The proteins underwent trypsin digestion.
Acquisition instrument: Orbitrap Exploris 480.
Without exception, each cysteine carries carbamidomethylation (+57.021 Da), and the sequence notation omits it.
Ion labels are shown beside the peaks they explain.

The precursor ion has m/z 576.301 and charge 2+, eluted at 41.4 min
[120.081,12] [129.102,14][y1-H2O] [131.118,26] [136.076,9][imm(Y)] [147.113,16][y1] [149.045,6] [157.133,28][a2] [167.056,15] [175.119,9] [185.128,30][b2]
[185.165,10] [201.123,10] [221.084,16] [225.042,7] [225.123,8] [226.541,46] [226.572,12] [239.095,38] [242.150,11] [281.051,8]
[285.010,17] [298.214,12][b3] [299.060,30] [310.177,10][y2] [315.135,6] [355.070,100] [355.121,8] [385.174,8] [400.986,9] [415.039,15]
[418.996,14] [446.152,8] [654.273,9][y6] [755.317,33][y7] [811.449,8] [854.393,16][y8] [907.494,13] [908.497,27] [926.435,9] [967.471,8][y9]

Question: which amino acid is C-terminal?
Lysine, written K.

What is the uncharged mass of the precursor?
1150.587 Da, which is the difference m/z − 1.00728 multiplied by 2.

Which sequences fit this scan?
ALLVTGGDDYK
Assignment confidence: 0.99
Close rivals: n/a

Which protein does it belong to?
Coatomer subunit alpha (DAEQUDRAFT_668545, A0A165QUH2, Daedalea quercina), residues 67 to 77 (shared; other genes: 1).